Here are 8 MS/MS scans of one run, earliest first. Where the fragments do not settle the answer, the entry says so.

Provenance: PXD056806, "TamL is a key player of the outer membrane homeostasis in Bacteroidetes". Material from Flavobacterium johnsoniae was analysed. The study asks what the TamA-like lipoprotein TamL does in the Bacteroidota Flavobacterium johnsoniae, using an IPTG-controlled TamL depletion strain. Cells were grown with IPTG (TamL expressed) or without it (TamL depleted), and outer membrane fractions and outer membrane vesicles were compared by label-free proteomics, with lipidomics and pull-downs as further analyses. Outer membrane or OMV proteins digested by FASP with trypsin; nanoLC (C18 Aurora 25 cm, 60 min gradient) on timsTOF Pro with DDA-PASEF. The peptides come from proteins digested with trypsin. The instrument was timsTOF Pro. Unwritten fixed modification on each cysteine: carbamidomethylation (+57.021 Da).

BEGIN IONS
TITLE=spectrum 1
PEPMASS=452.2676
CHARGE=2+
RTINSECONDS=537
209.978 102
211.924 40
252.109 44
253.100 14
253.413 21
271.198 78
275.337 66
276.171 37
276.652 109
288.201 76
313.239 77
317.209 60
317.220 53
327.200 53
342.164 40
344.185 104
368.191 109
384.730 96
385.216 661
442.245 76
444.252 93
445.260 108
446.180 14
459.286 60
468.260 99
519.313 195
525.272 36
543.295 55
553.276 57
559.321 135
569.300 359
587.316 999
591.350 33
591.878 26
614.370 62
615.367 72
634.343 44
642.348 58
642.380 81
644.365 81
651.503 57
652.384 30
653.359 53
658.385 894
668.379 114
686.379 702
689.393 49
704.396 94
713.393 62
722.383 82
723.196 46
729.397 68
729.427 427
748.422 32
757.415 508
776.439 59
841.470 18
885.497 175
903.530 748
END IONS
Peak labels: none made
Peptide call: unidentified

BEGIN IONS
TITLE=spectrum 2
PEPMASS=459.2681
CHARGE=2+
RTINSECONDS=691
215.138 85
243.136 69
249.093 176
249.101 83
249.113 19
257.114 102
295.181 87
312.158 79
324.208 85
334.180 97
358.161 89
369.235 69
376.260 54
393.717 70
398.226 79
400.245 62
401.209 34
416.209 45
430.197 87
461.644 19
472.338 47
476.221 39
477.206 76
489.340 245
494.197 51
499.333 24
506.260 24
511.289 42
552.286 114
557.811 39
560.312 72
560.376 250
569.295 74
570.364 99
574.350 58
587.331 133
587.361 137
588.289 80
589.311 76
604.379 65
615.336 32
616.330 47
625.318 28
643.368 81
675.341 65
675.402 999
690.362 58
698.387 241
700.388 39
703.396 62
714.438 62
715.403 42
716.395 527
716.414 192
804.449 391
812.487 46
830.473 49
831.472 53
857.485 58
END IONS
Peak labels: none made
Peptide call: unidentified

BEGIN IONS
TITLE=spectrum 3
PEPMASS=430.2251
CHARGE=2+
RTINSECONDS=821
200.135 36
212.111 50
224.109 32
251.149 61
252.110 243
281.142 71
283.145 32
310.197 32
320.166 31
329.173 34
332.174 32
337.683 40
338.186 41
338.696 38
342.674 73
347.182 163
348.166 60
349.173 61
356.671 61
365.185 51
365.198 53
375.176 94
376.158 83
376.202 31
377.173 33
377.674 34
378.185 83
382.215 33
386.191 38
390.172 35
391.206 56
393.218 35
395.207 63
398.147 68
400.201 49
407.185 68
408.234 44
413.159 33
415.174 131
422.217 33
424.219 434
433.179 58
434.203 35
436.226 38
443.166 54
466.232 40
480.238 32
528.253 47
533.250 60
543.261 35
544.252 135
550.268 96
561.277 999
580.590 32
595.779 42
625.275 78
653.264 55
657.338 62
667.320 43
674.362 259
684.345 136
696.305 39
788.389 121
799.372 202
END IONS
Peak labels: none made
Peptide call: none found

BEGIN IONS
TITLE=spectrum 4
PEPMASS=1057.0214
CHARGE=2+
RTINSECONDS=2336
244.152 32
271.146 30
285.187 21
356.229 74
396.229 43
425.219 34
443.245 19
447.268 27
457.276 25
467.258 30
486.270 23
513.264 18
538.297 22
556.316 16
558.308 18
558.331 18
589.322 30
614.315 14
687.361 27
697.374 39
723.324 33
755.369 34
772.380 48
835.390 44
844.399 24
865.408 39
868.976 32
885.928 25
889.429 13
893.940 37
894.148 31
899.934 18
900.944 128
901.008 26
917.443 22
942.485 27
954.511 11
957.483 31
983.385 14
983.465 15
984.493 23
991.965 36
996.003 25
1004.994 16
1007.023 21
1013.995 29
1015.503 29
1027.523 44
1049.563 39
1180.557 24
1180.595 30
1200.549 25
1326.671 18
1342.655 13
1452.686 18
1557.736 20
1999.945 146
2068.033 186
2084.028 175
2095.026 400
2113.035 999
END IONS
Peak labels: none made
Peptide call: unassigned

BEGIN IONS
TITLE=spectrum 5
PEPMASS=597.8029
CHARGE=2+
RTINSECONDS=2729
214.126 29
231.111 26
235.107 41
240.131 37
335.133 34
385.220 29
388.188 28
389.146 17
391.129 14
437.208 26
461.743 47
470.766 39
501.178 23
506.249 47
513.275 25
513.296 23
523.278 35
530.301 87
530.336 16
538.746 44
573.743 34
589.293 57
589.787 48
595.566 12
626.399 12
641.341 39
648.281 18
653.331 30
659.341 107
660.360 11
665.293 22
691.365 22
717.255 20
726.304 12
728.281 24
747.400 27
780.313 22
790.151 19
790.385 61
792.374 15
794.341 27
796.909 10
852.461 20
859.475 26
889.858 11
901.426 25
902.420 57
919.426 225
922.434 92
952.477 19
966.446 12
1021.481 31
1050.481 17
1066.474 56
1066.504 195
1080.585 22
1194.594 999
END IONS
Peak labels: none made
Peptide call: none found

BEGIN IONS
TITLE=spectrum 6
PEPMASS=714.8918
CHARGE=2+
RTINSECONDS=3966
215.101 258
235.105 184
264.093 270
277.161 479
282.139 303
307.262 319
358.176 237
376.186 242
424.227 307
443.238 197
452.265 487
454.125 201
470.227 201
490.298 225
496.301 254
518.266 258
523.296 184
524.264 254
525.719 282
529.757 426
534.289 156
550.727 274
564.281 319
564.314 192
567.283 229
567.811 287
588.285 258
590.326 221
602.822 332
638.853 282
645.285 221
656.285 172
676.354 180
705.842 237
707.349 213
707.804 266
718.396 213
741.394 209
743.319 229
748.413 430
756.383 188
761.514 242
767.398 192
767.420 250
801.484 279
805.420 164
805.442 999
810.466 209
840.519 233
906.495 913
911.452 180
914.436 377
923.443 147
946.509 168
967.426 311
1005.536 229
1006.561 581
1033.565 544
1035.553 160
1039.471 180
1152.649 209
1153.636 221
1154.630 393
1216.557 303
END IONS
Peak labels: 748.413 y8 | 805.442 y9 +G | 906.495 y10 +T | 1152.649 y12 +FV | 277.161 b2 +YI | 424.227 b3 +F | 523.296 b4 +V | 567.811 y12-H2O++
Peptide call: YIFVTGGVTSSLGK
Confidence: 0.80

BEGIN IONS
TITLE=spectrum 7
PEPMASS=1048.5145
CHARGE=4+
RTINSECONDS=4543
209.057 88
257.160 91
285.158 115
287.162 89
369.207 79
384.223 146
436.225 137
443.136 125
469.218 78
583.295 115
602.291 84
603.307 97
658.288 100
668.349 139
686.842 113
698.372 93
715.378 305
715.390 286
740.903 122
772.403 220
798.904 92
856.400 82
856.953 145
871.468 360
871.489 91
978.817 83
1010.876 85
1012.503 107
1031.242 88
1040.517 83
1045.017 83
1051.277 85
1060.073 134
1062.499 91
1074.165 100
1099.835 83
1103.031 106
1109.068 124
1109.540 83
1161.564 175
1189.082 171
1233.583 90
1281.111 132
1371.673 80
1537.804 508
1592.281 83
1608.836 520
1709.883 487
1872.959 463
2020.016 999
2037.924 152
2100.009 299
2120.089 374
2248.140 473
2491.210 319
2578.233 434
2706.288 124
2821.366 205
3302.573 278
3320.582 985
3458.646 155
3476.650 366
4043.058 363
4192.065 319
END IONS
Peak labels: none made
Peptide call: not identified
A peptide near this m/z would explain some peaks: NGLVSMLGVTNGNLNQSNEEVFYTAGPNTNTTHSPSILAK (4+, m/z 1048.27): 285.158 b3 | 384.223 b4 | 715.378 b7 | 772.403 b8 | 871.468 b9 | 1537.804 y15 | 1608.836 y16 | 1709.883 y17 | 2020.016 y19 | 2491.210 y23 | 2578.233 y24 | 2706.288 y25

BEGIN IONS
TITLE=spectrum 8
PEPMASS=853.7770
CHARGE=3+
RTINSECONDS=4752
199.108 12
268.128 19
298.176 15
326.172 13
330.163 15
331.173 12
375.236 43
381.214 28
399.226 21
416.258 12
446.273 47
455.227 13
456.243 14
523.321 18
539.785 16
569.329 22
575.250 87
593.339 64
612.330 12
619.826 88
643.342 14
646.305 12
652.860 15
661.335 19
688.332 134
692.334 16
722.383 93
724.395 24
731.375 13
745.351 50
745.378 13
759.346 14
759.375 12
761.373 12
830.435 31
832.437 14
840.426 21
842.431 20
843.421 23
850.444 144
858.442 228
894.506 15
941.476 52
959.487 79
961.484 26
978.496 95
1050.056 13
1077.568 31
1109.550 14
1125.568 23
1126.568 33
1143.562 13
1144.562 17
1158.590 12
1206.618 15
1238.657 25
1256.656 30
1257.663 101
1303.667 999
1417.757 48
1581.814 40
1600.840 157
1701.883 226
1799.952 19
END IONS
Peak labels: none made
Peptide call: no reliable match